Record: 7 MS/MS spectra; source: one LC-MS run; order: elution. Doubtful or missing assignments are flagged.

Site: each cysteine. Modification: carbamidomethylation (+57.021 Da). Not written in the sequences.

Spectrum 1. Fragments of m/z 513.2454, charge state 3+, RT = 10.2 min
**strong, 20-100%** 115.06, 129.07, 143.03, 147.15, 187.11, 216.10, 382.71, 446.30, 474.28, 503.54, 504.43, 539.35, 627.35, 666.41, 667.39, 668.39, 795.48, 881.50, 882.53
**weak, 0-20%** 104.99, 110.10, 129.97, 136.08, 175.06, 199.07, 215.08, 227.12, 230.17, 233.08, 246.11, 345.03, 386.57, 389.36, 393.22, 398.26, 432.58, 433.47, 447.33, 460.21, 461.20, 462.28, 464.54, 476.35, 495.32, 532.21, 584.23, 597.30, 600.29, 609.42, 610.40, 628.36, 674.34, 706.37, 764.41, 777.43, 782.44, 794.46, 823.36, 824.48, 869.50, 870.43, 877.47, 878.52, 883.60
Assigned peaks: 147.15: y1 +K | 504.43: y6 | 115.06: b2 +GG | 764.41: b9 | 382.71: b9++ | 136.08: imm(Y)
Best hit: GGSGGMGYPRLGGEGGK isolated at M+1 (98%)
Explained intensity: 12%
Organism: Homo sapiens
Order taken from the database: S3-P9, R10-L11, G12-G16

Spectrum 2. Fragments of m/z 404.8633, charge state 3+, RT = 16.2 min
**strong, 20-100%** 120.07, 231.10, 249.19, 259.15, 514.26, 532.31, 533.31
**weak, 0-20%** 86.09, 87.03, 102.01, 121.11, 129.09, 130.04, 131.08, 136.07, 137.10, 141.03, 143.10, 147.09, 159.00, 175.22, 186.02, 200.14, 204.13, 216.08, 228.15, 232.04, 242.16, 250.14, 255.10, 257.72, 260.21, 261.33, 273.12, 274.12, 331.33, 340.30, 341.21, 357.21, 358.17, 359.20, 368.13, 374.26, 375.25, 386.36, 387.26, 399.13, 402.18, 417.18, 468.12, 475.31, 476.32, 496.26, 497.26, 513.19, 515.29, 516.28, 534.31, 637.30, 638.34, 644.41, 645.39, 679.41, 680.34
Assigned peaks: 147.09: y1 +K | 374.26: y4 +GGL | 231.10: y5++ +S | 532.31: y6 +A | 497.26: y10++ | 129.09: y1-H2O | 514.26: y6-H2O | 257.72: y6-H2O++ | 86.09: imm(L/I) | 120.07: imm(F) | 375.25: y4 13C | 515.29: y6-H2O 13C
Best hit: FASCVDASGGLK isolated at M+1 (99%)
Explained intensity: 51%
Organism: Homo sapiens
Order taken from the database: F1-A2, S3-D6, G9-L11

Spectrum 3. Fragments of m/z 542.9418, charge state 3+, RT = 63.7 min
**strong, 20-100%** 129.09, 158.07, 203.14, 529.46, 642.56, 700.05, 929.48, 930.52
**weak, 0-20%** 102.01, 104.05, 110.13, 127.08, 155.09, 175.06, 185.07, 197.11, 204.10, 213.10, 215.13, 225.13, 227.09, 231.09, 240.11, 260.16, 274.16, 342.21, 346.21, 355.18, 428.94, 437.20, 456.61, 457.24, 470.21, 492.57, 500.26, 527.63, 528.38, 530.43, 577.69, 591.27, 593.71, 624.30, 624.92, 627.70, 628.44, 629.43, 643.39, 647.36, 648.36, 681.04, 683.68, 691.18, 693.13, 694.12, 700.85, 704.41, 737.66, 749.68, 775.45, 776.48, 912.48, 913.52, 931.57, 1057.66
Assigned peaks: 175.06: y1 +R | 274.16: y2 +V | 500.26: y4 +PE | 647.36: y5 +F | 457.24: y7++ +HQ[Deamidated] | 528.38: y9++ +AA | 577.69: y10++ +V | 628.44: y11++ +T | 693.13: y12++ +E | 749.68: y13++ +L | 158.07: y1-NH3 | 225.13: b2-H2O | 102.01: a1 | 215.13: a2 | 110.13: imm(H)
Best hit: ELETVAAHQ[Deamidated]FPEVR (90%)
Explained intensity: 18%
Organism: Homo sapiens
Order taken from the database: H8-Q9, P11-E12

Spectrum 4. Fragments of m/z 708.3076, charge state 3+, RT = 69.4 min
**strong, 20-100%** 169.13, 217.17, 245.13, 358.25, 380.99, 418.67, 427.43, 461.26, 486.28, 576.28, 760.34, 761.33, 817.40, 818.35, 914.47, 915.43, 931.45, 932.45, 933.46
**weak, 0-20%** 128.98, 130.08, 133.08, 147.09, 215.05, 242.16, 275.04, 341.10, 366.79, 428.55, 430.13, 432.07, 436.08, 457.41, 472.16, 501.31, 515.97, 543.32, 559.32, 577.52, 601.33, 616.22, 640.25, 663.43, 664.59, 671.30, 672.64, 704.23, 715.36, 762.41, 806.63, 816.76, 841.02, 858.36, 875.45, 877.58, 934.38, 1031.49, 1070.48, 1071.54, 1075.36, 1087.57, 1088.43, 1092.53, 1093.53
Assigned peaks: 147.09: y1 +K | 275.04: y2 +Q | 461.26: y3 +W | 576.28: y4 +D | 663.43: y5 +S | 760.34: y6 +P | 380.99: y6++ | 817.40: y7 +G | 932.45: y8 +N[Deamidated] | 1031.49: y9 +V | 1088.43: y10 +G | 245.13: b2 +LM | 358.25: b3 +L | 486.28: b4 +Q | 601.33: b5 +D | 715.36: b6 +N | 875.45: b7 +C | 1092.53: b9 +CG | 858.36: b7-NH3 | 217.17: a2 | 761.33: y6 13C | 818.35: y7 13C | 933.46: y8 13C
Best hit: LMLQDNCCGVN[Deamidated]GPSDWQK (90%)
Explained intensity: 53%
Organism: Homo sapiens
Order taken from the database: L1-M2

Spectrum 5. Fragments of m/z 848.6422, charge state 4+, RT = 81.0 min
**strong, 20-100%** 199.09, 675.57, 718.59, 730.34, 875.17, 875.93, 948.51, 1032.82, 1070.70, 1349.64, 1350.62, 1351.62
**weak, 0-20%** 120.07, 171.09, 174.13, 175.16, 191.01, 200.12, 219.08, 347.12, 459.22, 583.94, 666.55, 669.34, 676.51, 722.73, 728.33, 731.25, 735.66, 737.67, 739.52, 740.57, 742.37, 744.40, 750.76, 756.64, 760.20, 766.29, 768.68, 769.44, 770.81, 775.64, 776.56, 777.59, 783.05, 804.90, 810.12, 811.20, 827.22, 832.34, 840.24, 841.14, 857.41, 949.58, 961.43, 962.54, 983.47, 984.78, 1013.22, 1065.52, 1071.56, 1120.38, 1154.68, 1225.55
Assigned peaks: no ion series assigned
Best hit: no peptide assigned

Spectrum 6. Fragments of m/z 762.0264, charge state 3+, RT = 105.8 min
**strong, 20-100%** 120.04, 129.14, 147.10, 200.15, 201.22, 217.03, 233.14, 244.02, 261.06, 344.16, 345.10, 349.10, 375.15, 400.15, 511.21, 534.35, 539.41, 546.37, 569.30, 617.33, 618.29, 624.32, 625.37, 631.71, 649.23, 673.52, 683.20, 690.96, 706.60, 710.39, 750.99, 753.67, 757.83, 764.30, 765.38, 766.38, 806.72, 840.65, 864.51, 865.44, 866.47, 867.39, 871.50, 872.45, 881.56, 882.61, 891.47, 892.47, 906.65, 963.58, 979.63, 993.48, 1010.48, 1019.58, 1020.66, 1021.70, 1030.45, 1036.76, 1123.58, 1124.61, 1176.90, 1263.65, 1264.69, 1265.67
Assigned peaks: 147.10: y1 +K | 546.37: y5-NH3 | 753.67: y14++ or b12++ | 1021.70: y10 or b8 | 120.04: imm(F)
Best hit: KDLCNFNEQLENGGTSLSEK isolated at M+1 (35%)

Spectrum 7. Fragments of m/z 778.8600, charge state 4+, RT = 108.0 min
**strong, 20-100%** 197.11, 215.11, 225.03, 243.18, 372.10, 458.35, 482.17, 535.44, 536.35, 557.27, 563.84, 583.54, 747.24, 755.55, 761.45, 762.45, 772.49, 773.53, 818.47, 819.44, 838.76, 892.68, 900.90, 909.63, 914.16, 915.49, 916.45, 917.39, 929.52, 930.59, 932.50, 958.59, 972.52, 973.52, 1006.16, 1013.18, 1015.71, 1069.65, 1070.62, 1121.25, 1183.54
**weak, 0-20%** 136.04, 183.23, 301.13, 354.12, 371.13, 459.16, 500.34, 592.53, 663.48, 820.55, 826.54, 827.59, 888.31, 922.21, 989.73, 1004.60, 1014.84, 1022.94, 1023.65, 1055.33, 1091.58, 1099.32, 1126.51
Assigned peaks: no ion series assigned
Best hit: unknown

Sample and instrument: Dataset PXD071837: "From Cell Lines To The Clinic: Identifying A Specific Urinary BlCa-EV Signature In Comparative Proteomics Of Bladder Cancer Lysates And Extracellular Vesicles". The sample comes from Homo sapiens. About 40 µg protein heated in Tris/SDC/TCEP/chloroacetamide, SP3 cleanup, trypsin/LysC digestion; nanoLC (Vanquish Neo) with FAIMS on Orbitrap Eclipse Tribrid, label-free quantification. Proteins were cut into peptides with trypsin. How were the spectra acquired? On Orbitrap Eclipse, using HCD. Low-resolution MS/MS; allow 0.5 m/z on fragment masses.